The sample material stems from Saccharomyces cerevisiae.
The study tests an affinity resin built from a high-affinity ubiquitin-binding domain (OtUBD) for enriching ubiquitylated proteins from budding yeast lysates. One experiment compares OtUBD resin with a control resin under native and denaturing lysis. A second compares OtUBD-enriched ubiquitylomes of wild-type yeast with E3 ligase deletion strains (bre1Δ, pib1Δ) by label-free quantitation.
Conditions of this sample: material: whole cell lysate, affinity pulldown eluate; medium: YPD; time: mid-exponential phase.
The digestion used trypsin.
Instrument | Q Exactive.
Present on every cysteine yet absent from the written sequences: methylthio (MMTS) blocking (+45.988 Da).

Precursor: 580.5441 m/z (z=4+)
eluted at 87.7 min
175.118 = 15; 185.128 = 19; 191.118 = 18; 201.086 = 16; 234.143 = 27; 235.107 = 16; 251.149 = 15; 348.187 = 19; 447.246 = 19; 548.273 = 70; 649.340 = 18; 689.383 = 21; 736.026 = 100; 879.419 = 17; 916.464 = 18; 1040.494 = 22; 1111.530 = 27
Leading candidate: IAEENRPLSVDSDREFLNSK [0.90]
Formula: C98H159N29O36
Calculated monoisotopic mass: 2318.1503 Da
Error: -1.3 ppm
Explained intensity: 59%
Bond coverage: 6 of 19
Protein's organism: Saccharomyces cerevisiae
Order not fixed by the main ion series: E3-D11, S12-D13, R14-L17, S19-K20
Matched peaks:
mz,ion
234.143,y2
348.187,y3
447.246,y7(2+)
548.273,y9(2+)
736.026,y19(3+)
185.128,b2
201.086,internal-AE